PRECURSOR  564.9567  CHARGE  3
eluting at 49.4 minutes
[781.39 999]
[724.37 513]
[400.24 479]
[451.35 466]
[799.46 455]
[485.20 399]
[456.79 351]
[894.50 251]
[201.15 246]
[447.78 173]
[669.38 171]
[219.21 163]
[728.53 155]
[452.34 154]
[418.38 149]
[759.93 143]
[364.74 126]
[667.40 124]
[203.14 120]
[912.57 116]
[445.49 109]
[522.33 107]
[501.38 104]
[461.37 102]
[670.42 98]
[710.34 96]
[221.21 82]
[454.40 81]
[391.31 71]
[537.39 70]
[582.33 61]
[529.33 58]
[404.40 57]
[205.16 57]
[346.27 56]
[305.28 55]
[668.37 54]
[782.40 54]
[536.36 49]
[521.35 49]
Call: (+304.21)-LM(+15.99)YAIGGDDYVR (confidence 0.99)
Chemical formula: C68[13C]7H117N18[15N]O23S | Theoretical neutral mass: 1691.8496 Da | Error: -0.8 ppm | Bonds covered: 8 of 11 | Order taken from the database: M2-Y3, Y10-V11
Fragment matches: y3++ (219.21), b3++ (364.74), y7++ (391.31), b4++ (400.24), b1 (418.38), y8++ (447.78), b5++ (456.79), b6++ (485.20), a2 (537.39), y5 (667.40), y5 iso1 (668.37), b10++ or b3-H2O (710.34), y6 (724.37), b3 (728.53), b11++ (759.93), y7 (781.39), y7 iso1 (782.40), b4 (799.46), y8 (894.50), b5 (912.57)

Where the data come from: The sample was sourced from Rattus rattus. The sample: material: INS-1E insulinoma cells; strain: INS-1E. The protein sample was treated with trypsin for digestion. Instrument = LTQ Orbitrap Velos; fragmentation = CID. Fragment tolerance: 0.5 m/z.